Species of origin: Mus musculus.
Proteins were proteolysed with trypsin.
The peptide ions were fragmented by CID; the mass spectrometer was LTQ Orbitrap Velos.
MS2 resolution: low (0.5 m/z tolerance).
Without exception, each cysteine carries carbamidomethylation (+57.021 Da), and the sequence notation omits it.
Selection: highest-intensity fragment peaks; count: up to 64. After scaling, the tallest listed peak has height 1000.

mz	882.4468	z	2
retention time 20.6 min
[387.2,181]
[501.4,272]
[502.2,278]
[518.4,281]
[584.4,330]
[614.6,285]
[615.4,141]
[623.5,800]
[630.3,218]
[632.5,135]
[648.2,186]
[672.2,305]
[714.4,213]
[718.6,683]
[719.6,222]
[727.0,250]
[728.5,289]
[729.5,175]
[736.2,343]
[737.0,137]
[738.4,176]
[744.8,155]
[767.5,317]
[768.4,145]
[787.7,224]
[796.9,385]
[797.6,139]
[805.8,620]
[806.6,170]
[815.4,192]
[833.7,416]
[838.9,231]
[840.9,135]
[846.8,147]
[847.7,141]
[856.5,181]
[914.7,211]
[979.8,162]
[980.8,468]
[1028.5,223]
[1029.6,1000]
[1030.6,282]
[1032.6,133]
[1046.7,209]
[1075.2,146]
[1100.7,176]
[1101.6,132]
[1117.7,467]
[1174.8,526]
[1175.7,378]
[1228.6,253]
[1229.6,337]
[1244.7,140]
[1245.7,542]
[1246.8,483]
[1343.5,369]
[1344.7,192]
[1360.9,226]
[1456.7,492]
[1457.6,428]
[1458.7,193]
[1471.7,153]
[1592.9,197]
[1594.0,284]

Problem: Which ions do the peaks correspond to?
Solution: 518.4 [y4], 718.6 [y6], 833.7 [y7], 980.8 [y8], 1117.7 [y9], 1174.8 [y10], 1245.7 [y11], 623.5 [y11²⁺], 1360.9 [y12], 1046.7 [b9], 805.8 [b14²⁺], 387.2 [b3-NH3], 501.4 [b4-H2O], 502.2 [b4-NH3], 767.5 [b7-NH3], 1028.5 [b9-H2O], 1592.9 [b14-NH3], 1100.7 [b10-NH3 or y9-NH3], 719.6 [y6 iso1], 768.4 [b7-NH3 iso1], 1175.7 [y10 iso1], 1246.8 [y11 iso1]

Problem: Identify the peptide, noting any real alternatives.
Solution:
1) QFQDAGHFDAENIK(+8.01)K(+8.01)	secure, 99%

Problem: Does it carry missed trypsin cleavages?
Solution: No site was missed.

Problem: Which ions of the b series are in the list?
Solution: b9 and b14.

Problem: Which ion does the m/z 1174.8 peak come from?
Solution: That peak, m/z 1174.8, is y10: the last 10 residues (GHFDAENIKK), charge 1+.